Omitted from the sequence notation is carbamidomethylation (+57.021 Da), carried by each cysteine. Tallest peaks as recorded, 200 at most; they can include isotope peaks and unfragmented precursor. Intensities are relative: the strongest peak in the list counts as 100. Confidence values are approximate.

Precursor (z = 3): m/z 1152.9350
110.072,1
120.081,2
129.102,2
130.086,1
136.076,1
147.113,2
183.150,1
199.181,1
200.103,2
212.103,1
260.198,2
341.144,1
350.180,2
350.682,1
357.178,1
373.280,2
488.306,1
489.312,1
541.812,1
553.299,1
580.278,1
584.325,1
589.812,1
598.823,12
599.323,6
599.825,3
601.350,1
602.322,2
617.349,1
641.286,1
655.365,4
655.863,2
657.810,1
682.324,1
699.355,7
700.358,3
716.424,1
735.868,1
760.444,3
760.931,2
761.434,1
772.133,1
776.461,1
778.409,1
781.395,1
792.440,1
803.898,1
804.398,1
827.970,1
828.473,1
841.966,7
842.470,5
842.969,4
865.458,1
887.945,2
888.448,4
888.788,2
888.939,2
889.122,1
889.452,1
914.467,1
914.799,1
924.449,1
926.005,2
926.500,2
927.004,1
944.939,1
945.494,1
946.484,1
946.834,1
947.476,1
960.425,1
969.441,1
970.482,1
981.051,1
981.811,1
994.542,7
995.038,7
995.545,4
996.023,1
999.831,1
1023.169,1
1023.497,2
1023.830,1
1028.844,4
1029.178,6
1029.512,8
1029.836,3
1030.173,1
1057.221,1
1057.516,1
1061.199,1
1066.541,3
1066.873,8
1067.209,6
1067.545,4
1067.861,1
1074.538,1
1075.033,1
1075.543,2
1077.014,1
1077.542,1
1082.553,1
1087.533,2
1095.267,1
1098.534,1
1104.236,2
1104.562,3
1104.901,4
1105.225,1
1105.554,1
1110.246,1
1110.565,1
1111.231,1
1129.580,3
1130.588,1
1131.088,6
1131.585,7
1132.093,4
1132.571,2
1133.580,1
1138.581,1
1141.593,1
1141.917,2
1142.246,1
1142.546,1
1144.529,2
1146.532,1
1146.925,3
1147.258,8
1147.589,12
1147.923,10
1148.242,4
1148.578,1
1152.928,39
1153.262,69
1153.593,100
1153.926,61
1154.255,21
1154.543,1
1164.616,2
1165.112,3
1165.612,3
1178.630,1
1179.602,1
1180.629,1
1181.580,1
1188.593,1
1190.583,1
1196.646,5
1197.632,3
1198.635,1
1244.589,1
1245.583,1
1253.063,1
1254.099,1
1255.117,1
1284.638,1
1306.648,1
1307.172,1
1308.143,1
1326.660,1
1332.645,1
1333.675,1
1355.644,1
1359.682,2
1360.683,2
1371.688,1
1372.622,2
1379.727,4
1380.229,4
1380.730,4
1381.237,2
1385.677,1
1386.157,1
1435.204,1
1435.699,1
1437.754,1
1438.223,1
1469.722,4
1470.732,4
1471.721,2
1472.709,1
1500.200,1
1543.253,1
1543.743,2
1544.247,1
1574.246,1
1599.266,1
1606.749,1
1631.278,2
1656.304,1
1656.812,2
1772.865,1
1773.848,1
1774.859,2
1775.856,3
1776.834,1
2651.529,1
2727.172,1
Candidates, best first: {"ARRAEDGIVLDLPLYPAHPQDFHEVEDLIK": 0.99}
Elemental formula: C156H242N42O47
Precursor error: -0.2 ppm
From protein: Phenazine biosynthesis-like domain-containing protein (PBLD, P30039)
Organism: Homo sapiens
Residues the ladder does not order: A1-E5, G7-L10, P13-L14, P16-A17, P19-D21, F22-H23
Peak labels: b11++ 598.823, p-NH3+++ isotope 1147.589, p-NH3+++ 2nd isotope 1147.923, p-NH3+++ 1147.258, b18++ isotope 995.038, b6+ 699.355, b15++ 841.966, y19++ isotope 1131.585, b18++ 994.542, b11++ isotope 599.323, y19++ 1131.088, b15++ isotope 842.470, b11+ 1196.646, y24++ isotope 1380.229, b12++ 655.365, y24++ 2nd isotope 1380.730, y12+ 1469.722, b18++ 2nd isotope 995.545, b15++ 2nd isotope 842.969, y12+ isotope 1470.732, y24++ 1379.727, y19++ 2nd isotope 1132.093, b21++ 2nd isotope 1165.612, b11++ 2nd isotope 599.825, p-H2O+++ 1146.925, b21++ isotope 1165.112, b6+ isotope 700.358, y15+ isotope 1775.856, y9+ 1129.580, b14++ 760.444, y1+ 147.113, b21++ 1164.616, y24++ 3rd isotope 1381.237, y1-H2O+ 129.102, y3+ 373.280, y15+ 1774.859, b6++ 350.180, imm F 120.081, y18++ 2nd isotope 1075.543, y15++ 887.945, y2+ 260.198, b17++ 926.005, b17++ isotope 926.500, b12++ isotope 655.863, y18++ 1074.538, b23++ 1306.648, b11-NH3+ 1179.602, y4+ 488.306, imm H 110.072, y9+ isotope 1130.588, y1-NH3+ 130.086, y18++ isotope 1075.033, b6-NH3+ 682.324, b5+ 584.325, y20++ 1188.593, y13++ isotope 804.398, b11-H2O+ 1178.630, y13++ 803.898, imm Y 136.076, y11-NH3+ 1355.644, b11-H2O++ 589.812, b6++ isotope 350.682, y6+ 716.424, b17++ 2nd isotope 927.004, y4+ isotope 489.312, int. PQD 341.144, y5+ 617.349

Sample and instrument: The origin of the sample is Homo sapiens. Protease used: trypsin. The fragments were produced by HCD.